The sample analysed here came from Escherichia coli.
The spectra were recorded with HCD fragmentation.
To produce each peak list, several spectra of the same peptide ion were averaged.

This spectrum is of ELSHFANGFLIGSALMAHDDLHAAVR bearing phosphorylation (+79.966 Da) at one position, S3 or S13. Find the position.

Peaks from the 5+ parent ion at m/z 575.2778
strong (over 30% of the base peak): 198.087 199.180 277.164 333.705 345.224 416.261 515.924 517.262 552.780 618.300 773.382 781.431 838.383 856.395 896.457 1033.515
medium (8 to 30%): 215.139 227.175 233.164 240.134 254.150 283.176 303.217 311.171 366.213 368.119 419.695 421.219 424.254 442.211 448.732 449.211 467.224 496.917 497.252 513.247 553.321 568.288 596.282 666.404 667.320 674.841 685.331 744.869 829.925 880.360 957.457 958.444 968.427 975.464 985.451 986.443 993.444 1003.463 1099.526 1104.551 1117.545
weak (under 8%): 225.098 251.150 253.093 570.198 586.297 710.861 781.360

The site is S13, and the peptide is written ELSHFANGFLIGS(ph)ALMAHDDLHAAVR. Putting the modification on S13 matches b6+ at 685.331, b8+ at 856.395 and b9+ at 1003.463; putting it on S3 does not.

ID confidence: 99%
Annotated peaks: 345.224 -> y3+, 416.261 -> y4+, 553.321 -> y5+, 277.164 -> y5++, 666.404 -> y6+, 333.705 -> y6++, 781.431 -> y7+, 896.457 -> y8+, 448.732 -> y8++, 1033.515 -> y9+, 517.262 -> y9++, 1104.551 -> y10+, 552.780 -> y10++, 618.300 -> y11++, 674.841 -> y12++, 467.224 -> b4+, 685.331 -> b6+, 856.395 -> b8+, 1003.463 -> b9+, 744.869 -> y14-H3PO4++, 773.382 -> y15-H3PO4++, 829.925 -> y16-H3PO4++, 449.211 -> b4-H2O+, 596.282 -> b5-H2O+, 667.320 -> b6-H2O+, 781.360 -> b7-H2O+, 838.383 -> b8-H2O+, 419.695 -> b8-H2O++, 985.451 -> b9-H2O+, 986.443 -> b9-NH3+, 1099.526 -> b10-NH3+, 215.139 -> a2+, 975.464 -> a9+, 199.180 -> internal-LI-CO, 225.098 -> internal-SH, 227.175 -> internal-LI, 251.150 -> internal-LH, 253.093 -> internal-HD, 368.119 -> internal-HDD